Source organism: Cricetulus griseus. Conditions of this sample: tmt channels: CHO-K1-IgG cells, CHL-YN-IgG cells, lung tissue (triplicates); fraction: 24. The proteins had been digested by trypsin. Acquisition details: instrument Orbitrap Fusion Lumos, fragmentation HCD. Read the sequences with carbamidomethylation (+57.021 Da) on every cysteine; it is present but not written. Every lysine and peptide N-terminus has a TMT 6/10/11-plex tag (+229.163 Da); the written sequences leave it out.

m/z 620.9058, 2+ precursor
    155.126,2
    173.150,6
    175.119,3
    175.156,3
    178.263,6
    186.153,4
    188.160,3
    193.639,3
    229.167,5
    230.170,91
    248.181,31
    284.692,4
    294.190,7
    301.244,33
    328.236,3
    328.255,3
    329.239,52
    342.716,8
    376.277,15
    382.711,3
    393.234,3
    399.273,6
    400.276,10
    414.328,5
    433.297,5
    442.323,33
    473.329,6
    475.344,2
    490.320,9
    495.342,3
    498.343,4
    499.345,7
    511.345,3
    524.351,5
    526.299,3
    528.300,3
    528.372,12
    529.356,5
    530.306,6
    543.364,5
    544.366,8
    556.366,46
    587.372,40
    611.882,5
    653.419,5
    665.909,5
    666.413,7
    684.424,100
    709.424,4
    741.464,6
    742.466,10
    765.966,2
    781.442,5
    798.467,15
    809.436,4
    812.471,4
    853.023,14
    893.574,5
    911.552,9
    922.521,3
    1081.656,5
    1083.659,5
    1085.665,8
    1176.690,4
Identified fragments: {"376.277": "y1 +K", "544.366": "y3 +PA", "742.466": "y5 +PT", "329.239": "b1 +V", "400.276": "b2 +A", "499.345": "b3 +V", "301.244": "a1", "230.170": "tag ion"}
Peptide call: VAVPTPAK
ID confidence: 90%
PTMs: only the fixed ones; Calculated mass: 1239.7957 Da; Matched intensity: 31%; Backbone bonds with an ion: 5 of 7; Precursor neutral mass: 1239.797 Da; Order not shown by the fragments: P4-T5, P6-A7